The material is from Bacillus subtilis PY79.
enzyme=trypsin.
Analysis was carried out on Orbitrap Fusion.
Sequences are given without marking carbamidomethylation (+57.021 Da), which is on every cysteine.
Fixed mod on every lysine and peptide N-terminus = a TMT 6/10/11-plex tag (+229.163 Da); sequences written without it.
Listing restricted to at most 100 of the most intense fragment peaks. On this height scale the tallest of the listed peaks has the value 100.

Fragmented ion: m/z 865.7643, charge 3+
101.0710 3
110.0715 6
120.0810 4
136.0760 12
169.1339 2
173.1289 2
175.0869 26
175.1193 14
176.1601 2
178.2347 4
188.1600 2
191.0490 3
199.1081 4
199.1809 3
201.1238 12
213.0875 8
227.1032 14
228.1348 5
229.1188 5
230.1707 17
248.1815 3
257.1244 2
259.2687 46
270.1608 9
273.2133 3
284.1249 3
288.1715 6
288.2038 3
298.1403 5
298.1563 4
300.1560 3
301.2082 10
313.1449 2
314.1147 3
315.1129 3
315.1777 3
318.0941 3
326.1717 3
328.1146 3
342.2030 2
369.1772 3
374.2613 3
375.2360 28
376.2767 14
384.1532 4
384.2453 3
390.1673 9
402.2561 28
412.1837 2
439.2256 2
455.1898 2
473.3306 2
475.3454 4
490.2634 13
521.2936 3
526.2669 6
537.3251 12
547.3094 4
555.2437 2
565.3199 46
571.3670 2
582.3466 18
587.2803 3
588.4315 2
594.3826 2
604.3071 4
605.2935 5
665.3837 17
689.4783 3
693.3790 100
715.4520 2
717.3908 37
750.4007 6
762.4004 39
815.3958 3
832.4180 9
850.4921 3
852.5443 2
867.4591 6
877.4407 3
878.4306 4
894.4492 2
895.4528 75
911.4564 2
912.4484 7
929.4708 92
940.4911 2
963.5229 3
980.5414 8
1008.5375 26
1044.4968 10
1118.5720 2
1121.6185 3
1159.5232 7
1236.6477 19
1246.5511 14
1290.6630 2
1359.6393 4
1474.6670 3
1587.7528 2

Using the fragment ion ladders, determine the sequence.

Neutral precursor mass: 2594.271 Da, from m/z 865.7643 at charge 3+.

Reading from the C-terminal end, the y series starts at water plus a proton (19.018):
y1 175.1193: +156.1015 = R
y2 288.2038: +113.0845 = L/I
y3 375.2360: +87.0322 = S
y4 490.2634: +115.0274 = D
y5 604.3071: +114.0437 = N
y6 717.3908: +113.0837 = L/I
y7 832.4180: +115.0272 = D
y8 929.4708: +97.0528 = P
y9 1044.4968: +115.0260 = D
y10 1159.5232: +115.0264 = D
y11 1246.5511: +87.0279 = S
y12 1359.6393: +113.0882 = L/I
y13 1474.6670: +115.0277 = D
y14 1587.7528: +113.0858 = L/I
Remainder from the last y ion to MH+: 1007.53 = residues not identified by this step

b series | from N-terminus | start H+ (1.007):
b1 301.2082: +300.2009 = A with the terminal +229.16
b2 402.2561: +101.0479 = T
b3 565.3199: +163.0638 = Y
b4 693.3790: +128.0591 = Q
b 895.4528: +202.0738 = maybe A + M, or D + S; order not shown
b 1008.5375: +113.0847 = L/I
b 1121.6185: +113.0810 = L/I
b 1236.6477: +115.0292 = D

Sequence with mass gaps: ATYQ[202.0738]LLDLSDDPDLNDSLR. Leu and Ile weigh the same, so both are written L.

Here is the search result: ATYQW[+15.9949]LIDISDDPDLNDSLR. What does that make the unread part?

202.0738: W[+15.9949], 202.074 by calculation
The peptide's calculated mass is 2594.270 Da.

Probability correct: 0.90
Peak assignments:
693.3790  b(4)
929.4708  y(8)
895.4528  b(5)
565.3199  b(3)
717.3908  y(6)
375.2360  y(3)
402.2561  b(2)
1008.5375  b(6)
1236.6477  b(8)
665.3837  a(4)
230.1707  cleaved tag
175.1193  y(1)
1246.5511  y(11)
490.2634  y(4)
201.1238  int. IS
537.3251  a(3)
136.0760  imm(Y)
301.2082  b(1)
1044.4968  y(9)
832.4180  y(7)
213.0875  int. DP
980.5414  a(6)
1159.5232  y(10)
912.4484  y(8)-NH3
867.4591  a(5)
229.1188  int. ID
228.1348  int. LN
604.3071  y(5)
878.4306  b(5)-NH3
1359.6393  y(12)
547.3094  b(3)-H2O
587.2803  y(5)-NH3
101.0710  imm(Q)
1474.6670  y(13)
318.0941  int. SDD
384.2453  b(2)-H2O
288.2038  y(2)
877.4407  b(5)-H2O
374.2613  a(2)
815.3958  y(7)-NH3
328.1146  int. DDP
326.1717  int. PDL
1121.6185  b(7)
273.2133  a(1)
911.4564  y(8)-H2O
1587.7528  y(14)
173.1289  int. IS-CO
555.2437  int. PDLND
342.2030  int. LID